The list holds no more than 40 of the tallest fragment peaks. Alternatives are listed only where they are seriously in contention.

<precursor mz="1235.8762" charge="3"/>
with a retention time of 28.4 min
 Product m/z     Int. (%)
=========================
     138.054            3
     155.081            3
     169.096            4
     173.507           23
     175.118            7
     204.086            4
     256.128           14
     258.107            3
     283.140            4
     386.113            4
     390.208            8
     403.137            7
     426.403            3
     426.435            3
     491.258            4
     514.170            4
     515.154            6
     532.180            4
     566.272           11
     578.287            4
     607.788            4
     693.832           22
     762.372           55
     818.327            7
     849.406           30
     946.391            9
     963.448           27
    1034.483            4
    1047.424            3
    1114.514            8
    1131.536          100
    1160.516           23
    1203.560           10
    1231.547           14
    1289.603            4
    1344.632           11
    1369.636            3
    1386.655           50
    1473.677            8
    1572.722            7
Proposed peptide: GSETDGRDQTIALEEC(+57.02)NQEGEPGTPANSPSSTSQR, almost certain
Modifications: carbamidomethylation on C16 | Backbone bonds with an ion: 19 of 34 | Protein match: Immunoglobulin superfamily member 1 (IGSF1, Q8N6C5) | Protein's organism: Homo sapiens | Measured neutral mass: 3704.607 Da
Peak assignments: y11 (1131.536); y7 (762.372); y14 (1386.655); y8 (849.406); y9 (963.448); b11 (1160.516); y14++ (693.832); PGT internal (256.128); b12 (1231.547); y11++ (566.272); b13 (1344.632); a12 (1203.560); b9 (946.391); y11-NH3 (1114.514); y3 (390.208); b14 (1473.677); b8 (818.327); y16 (1572.722); y1 (175.118); C(+57.02)NQ internal (403.137); y10 (1034.483); y13 (1289.603); y12-H2O++ (607.788); PAN internal (283.140); y4 (491.258); EC(+57.02)NQ internal (532.180); y5 (578.287); PA internal (169.096); y14-NH3 (1369.636); b10 (1047.424); QE internal (258.107); PG internal (155.081)

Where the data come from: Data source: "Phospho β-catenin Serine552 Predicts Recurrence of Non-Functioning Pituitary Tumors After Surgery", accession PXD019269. The analysed material came from Homo sapiens. Phosphoproteomic comparison of non-functioning pituitary neuroendocrine tumours grouped as non-invasive/non-recurrent, invasive and recurrent, aiming to find phosphorylation markers of recurrence after surgery. Tumour lysates were pooled per subgroup, TMT 4-plex labelled, combined, fractionated into 12 fractions and each fraction run in duplicate. SDS lysis of frozen tumour tissue, pooling per subgroup, trypsin digestion, TMT 4-plex labelling, basic pH RP fractionation into 12 fractions, TiO2 phosphopeptide enrichment; nanoLC-MS/MS on Orbitrap Fusion/Velos, HCD, data-dependent. The sample: material: pituitary tumour tissue; clinical group: non-functioning pituitary tumour; extract: TiO2 phosphopeptide enrichment; tmt channels: non-invasive/non-recurrent (126), invasive (127, 129), recurrent (130); fraction: bRPLC fraction 2. The peptides come from proteins digested with trypsin. Acquired with HCD fragmentation.